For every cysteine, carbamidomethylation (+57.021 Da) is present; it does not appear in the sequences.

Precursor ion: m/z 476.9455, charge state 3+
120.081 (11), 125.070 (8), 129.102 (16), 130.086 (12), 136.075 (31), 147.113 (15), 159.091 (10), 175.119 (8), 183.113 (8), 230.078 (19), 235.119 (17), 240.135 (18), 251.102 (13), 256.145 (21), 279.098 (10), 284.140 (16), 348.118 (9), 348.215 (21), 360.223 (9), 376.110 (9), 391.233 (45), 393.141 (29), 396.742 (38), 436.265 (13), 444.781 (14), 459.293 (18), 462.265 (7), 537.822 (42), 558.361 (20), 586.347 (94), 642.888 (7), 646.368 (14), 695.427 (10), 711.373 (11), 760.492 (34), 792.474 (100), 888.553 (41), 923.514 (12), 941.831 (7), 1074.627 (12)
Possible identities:
* GSLPWQGLK(+42.05)ATTK (0.80)
* none of these (0.20)
Measured neutral mass: 1427.815 Da
Peak annotations: [(129.102, "y1-H2O"), (130.086, "y1-NH3"), (147.113, "y1"), (159.091, "W immonium"), (240.135, "b3-H2O"), (391.233, "y10+++"), (436.265, "y8-NH3++"), (444.781, "y8++"), (537.822, "y9++"), (586.347, "y10++"), (642.888, "y11++"), (760.492, "y7"), (888.553, "y8"), (1074.627, "y9")]

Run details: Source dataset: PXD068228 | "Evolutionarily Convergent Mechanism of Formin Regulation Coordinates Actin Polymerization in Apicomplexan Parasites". Sample origin: Toxoplasma gondii ME49. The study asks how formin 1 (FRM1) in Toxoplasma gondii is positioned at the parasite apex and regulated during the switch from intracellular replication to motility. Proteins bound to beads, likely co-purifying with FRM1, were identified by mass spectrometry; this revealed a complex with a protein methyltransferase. Sample conditions: strain: ME49; extract: in-gel tryptic digest. Enzymatic digestion was performed using trypsin. The peptides were measured on Orbitrap Eclipse.